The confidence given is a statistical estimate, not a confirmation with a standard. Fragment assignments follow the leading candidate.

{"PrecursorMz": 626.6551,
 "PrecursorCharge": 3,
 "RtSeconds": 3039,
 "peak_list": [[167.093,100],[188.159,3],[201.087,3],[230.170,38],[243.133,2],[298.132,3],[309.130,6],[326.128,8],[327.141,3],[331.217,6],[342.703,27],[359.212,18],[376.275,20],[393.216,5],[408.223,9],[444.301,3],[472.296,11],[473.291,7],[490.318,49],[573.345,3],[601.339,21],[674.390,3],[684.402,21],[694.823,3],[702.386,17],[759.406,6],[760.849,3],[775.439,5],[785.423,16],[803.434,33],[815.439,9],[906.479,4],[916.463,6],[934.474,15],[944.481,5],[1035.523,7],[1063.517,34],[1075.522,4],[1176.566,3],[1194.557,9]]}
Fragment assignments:
376.275: y1
490.318: y2
684.402: y3
342.703: y3++
815.439: y4
408.223: y4++
944.481: y5
1075.522: y6
1176.566: y7
359.212: b1
472.296: b2
601.339: b3
702.386: b4
803.434: b5
934.474: b6
1063.517: b7
1194.557: b8
694.823: b9++
473.291: y2-NH3
785.423: b5-H2O
916.463: b6-H2O
331.217: a1
444.301: a2
573.345: a3
674.390: a4
775.439: a5
906.479: a6
1035.523: a7
243.133: IE internal
298.132: MH[+57.0215]-CO internal
309.130: H[+57.0215]N internal
326.128: MH[+57.0215] internal
230.170: tag ion
Best match: [+229.1629]-EIETTMEMH[+57.0215]NK[+229.1629] (prob. 90%)
Mods: a TMT 6/10/11-plex tag on the N-terminus, carbamidomethylation on H9 and a TMT 6/10/11-plex tag on K11
Chemical formula: C73[13C]8H134N18[15N]2O26S2
Calculated monoisotopic mass: 1876.9429 Da
Precursor error: +0.3 ppm
Cleavages seen: 10 of 10
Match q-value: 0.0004
Stretches of unproven order: none

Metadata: This one is from Drosophila melanogaster. Recorded for this sample: material: embryos; time: 18-24 h after egg laying; extract: anti-HA immunoprecipitation; mixed conditions: BRWD3-HA IP and Oregon-R control IP, 3 replicates each. The enzyme used for digestion was trypsin. Acquired on Orbitrap Fusion with HCD.